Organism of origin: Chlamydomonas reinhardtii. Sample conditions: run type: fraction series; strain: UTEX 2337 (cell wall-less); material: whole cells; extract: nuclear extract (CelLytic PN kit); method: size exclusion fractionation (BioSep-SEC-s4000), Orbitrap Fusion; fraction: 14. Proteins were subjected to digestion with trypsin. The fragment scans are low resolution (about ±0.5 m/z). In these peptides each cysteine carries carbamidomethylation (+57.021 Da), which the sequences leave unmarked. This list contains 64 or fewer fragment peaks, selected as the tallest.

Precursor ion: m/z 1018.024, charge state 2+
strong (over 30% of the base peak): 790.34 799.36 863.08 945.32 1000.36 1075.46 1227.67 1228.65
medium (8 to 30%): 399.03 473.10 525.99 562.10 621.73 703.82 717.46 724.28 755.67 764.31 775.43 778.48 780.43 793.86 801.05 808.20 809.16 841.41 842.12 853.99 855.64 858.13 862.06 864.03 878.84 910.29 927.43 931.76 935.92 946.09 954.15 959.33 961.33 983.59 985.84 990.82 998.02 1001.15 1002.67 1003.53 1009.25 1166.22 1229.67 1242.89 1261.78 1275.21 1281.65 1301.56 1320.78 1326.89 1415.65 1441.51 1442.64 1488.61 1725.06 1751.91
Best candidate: FYPADDVPKPLSHNAVHK
ID confidence: 90%
Mods: none
Taxon: Chlamydomonas reinhardtii
Residues whose order the peaks leave open: F1-Y2, P3-D6, P8-K9, P10-V16
Assigned peaks: {"863.08": "y16++", "945.32": "b17++", "1227.67": "y11", "790.34": "b7-H2O", "1228.65": "y11 isotope", "1002.67": "y9", "808.20": "b7", "1751.91": "b16", "1009.25": "prec-H2O++", "1003.53": "y9 isotope", "780.43": "a7", "1326.89": "y12", "1725.06": "y16", "775.43": "y7-NH3"}